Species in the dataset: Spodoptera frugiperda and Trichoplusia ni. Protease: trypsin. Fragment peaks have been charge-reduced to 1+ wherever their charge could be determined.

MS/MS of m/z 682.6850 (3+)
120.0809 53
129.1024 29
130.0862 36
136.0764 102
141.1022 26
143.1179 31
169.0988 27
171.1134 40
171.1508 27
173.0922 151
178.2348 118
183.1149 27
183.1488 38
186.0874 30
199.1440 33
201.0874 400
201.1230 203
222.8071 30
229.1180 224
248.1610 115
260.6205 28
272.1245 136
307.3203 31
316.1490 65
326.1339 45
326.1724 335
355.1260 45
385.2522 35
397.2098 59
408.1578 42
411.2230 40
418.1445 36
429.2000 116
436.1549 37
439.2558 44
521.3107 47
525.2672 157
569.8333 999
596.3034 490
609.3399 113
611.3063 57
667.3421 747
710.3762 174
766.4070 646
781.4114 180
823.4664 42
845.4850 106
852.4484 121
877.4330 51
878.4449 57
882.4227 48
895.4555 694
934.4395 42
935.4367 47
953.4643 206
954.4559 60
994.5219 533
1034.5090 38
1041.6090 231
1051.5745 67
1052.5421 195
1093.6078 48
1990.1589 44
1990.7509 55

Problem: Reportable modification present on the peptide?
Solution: Yes. The peptide carries the following: deamidation on N8.

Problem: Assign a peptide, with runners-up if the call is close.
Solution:
1. AEAPLDLN(deam)GAVVEVAANYTK, fairly high, 95%

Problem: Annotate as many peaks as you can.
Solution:
m/z 129.1024: y1-H2O
m/z 130.0862: y1-NH3
m/z 136.0764: Y immonium
m/z 141.1022: internal-AP-CO
m/z 143.1179: internal-AV-CO
m/z 169.0988: internal-AP
m/z 171.1134: internal-AV
m/z 171.1508: internal-VV-CO
m/z 173.0922: a2
m/z 186.0874: internal-AN
m/z 199.1440: internal-VV
m/z 201.0874: b2
m/z 201.1230: internal-LD-CO
m/z 229.1180: internal-LD
m/z 248.1610: y2
m/z 272.1245: b3
m/z 326.1724: internal-PLD
m/z 397.2098: internal-APLD
m/z 411.2230: y3
m/z 439.2558: internal-PLDL
m/z 525.2672: y4
m/z 596.3034: y5
m/z 611.3063: internal-PLDLN(deam)G
m/z 667.3421: y6
m/z 710.3762: b7
m/z 766.4070: y7
m/z 877.4330: y8-H2O
m/z 882.4227: b9
m/z 895.4555: y8
m/z 953.4643: b10
m/z 994.5219: y9
m/z 1034.5090: b11-H2O

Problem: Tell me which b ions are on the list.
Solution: b2, b3, b7, b9 and b10.

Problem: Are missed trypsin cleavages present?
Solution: None.

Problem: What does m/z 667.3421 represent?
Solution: m/z: 667.3421 | Ion: y6 | Description: the last 6 residues (AANYTK), charge 1+